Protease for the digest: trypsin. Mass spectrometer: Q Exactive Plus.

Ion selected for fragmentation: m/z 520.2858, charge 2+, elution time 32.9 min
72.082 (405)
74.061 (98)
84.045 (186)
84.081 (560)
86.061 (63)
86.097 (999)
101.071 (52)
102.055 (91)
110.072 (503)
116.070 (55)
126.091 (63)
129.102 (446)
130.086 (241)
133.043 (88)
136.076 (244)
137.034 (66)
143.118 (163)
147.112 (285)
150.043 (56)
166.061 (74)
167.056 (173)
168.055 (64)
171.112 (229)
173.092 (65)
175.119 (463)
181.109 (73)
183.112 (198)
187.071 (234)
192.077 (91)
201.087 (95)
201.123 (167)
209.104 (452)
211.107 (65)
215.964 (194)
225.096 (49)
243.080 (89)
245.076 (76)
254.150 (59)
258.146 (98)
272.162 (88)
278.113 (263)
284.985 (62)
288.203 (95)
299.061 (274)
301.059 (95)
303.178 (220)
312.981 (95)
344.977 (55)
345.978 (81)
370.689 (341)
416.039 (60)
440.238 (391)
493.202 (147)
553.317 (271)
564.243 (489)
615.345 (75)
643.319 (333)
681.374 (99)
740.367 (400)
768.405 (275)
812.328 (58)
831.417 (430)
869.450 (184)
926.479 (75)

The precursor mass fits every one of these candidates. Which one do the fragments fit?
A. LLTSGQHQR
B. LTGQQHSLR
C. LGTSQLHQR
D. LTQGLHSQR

Chosen: C (LGTSQLHQR).

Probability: 99%
Fragment assignments:
immonium L/I: 86.10
immonium H: 110.07
y1: 175.12
y3: 440.24
y6: 768.41
y4: 553.32
b2: 171.11
y2: 303.18
immonium Q-NH3: 84.05
y7: 869.45
a2: 143.12
y5: 681.37
immonium T: 74.06
b3: 272.16
y8: 926.48
b3-H2O: 254.15
immonium Q: 101.07